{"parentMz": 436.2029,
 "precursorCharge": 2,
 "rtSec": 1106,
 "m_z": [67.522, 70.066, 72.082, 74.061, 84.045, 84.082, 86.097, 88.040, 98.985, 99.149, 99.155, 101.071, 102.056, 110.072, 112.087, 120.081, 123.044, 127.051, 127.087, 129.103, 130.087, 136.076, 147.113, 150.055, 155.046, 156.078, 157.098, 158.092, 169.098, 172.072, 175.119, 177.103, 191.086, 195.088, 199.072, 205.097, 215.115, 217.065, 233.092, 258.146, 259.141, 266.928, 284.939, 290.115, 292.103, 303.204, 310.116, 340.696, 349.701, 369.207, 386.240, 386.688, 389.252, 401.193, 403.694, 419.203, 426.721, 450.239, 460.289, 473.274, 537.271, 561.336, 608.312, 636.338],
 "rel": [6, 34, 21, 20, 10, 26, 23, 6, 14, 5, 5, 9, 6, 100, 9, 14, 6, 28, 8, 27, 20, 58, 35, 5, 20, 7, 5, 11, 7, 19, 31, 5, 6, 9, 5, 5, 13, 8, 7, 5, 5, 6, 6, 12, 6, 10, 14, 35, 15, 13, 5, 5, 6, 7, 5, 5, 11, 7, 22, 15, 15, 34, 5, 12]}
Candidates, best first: {"GNYSM[Oxidation]GVK": 0.99}
Elemental formula: C36H58N10O13S; Monoisotopic mass: 870.3906 Da; Mass error: +0.8 ppm; Cleavages seen: 5 of 7; Neutral mass: 870.391 Da; Residues the ladder does not order: G1-N2, G6-V7
Identified fragments:
  136.076 immonium Y
  147.113 y1
  129.103 y1-H2O
  84.082 immonium K-NH3
  72.082 immonium V
  155.046 b2-NH3
  130.087 y1-NH3
  172.072 b2
  473.274 y5-CH4SO
  537.271 y5
  636.338 y6-CH4SO
  303.204 y3
  450.239 y4
  386.240 y4-CH4SO

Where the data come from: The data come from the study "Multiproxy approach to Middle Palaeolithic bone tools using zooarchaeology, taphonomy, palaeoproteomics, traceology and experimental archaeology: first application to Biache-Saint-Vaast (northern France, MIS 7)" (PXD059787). Proteolysis was carried out with trypsin. For these spectra the fragmentation method was HCD.